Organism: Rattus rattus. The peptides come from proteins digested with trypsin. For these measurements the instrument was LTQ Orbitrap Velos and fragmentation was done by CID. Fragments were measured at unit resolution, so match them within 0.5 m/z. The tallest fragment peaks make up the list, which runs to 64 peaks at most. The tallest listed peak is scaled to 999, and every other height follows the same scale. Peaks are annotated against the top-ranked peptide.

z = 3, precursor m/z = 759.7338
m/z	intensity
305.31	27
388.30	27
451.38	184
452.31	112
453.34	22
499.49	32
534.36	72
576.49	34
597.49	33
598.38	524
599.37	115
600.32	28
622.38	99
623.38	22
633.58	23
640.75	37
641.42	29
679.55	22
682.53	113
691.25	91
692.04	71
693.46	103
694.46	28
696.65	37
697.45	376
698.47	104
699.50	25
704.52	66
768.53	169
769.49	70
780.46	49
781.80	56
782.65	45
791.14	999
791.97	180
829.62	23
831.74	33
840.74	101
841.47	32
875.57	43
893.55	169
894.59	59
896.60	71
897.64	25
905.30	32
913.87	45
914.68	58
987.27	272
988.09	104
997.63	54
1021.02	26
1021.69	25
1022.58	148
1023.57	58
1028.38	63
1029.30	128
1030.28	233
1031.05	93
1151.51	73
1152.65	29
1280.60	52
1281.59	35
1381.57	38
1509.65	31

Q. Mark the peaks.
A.
y1 +K[iTRAQ8plex] 451.38
y2 +M[Oxidation] 598.38
y3 +V 697.45
y4 +A 768.53
y5 +Q 896.60
y6 +T 997.63
y6^2 499.49
b3 +[iTRAQ8plex]-M[Oxidation]GI 622.38
b4 +A 693.46
b5 +S 780.46
b6 +I 893.55
b7 +E 1022.58
b8 +E 1151.51
b8^2 576.49
b9 +E 1280.60
b10 +T 1381.57
b10^2 691.25
b11 +Q 1509.65
b12^2 +A 791.14
b13^2 +V 840.74
b6-18 875.57
b10-18^2 682.53
y2 M+1 599.37
b3 M+1 623.38
b4 M+1 694.46
y3 M+1 698.47
y4 M+1 769.49
b6 M+1 894.59
y5 M+1 897.64
b7 M+1 1023.57
b8 M+1 1152.65
b9 M+1 1281.59

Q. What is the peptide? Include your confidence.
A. [iTRAQ8plex]-M[Oxidation]GIASIEEETQAVM[Oxidation]K[iTRAQ8plex]
Chance of being right: 0.99

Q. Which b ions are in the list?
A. b3, b4, b5, b6, b7, b8, b9, b10, b11, b12 and b13.

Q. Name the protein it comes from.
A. RCR-type E3 ubiquitin transferase (Mycbp2, A0A8I6A2N3, Rattus norvegicus), residues 1326 to 1340 (other genes whose proteins hold it: 1).

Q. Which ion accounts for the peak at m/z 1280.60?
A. m/z 1280.60 represents b9, namely the first 9 residues (MGIASIEEE), charge 1+.

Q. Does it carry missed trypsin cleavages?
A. It has none.